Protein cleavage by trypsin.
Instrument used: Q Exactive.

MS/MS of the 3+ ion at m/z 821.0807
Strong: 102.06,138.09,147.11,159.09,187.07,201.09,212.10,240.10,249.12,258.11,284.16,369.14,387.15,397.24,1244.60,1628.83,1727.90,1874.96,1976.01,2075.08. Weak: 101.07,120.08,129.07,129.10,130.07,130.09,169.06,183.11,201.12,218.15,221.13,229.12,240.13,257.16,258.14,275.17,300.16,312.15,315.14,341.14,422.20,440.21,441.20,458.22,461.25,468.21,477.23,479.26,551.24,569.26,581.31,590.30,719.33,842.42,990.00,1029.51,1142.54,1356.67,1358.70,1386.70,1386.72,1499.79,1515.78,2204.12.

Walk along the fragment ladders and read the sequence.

The neutral mass of the precursor (m/z 821.0807, 3+) is 2460.220 Da.

y series, C-terminal residue first, counted from water plus a proton (19.018):
y1 147.11: +128.09 = K
y2 275.17: +128.06 = Q
y3 461.25: +186.08 = W
y4 590.30: +129.05 = E
y5 719.33: +129.03 = E
y ion 1386.70: +667.37 = residues left unassigned
y ion 1499.79: +113.09 = L/I
y ion 1628.83: +129.04 = E
y ion 1727.90: +99.07 = V
y ion 1874.96: +147.06 = F
y ion 1976.01: +101.05 = T
y ion 2075.08: +99.07 = V
y ion 2204.12: +129.04 = E
Taking the last y ion from MH+ leaves 257.11 = maybe A + W, or E + Q; order not shown

b series (read from the N-terminus; start 1.007, a proton):
b ion 187.07: +186.06 = maybe W, or A + D, or E + G; order not shown
b ion 258.11: +71.04 = A
b ion 387.15: +129.04 = E

Putting the steps together: [186.06]AEVTFVEL[667.37]EEWQK. This is not a full sequence. Leu and Ile weigh the same, so both are written L.

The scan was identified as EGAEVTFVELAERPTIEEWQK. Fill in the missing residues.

The gap of 186.06 is EG, calculated 186.064.
The gap of 667.37 is AERPTI, calculated 667.365.
Whole peptide: calculated 2460.217 Da, measured 2460.220.

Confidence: firm
Assigned peaks: 101.07 Imm-Q; 102.06 a1; 120.08 Imm-F; 129.07 int. GA; 129.10 y1-H2O; 130.09 y1-NH3; 138.09 y2^2+; 147.11 y1; 159.09 Imm-W; 169.06 b2-H2O; 183.11 int. VT-H2O; 187.07 b2; 201.09 int. AE; 201.12 int. VT; 221.13 int. TF-CO; 229.12 int. EV; 240.10 b3-H2O; 249.12 int. TF; 257.16 y2-H2O; 258.11 b3; 258.14 y2-NH3; 275.17 y2; 300.16 int. AEV; 315.14 int. WQ; 369.14 b4-H2O; 387.15 b4; 461.25 y3; 468.21 b5-H2O; 477.23 int. EVTF; 569.26 b6-H2O; 590.30 y4; 719.33 y5; 1386.70 y11; 1499.79 y12; 1628.83 y13; 1727.90 y14; 1874.96 y15; 1976.01 y16; 2075.08 y17; 2204.12 y18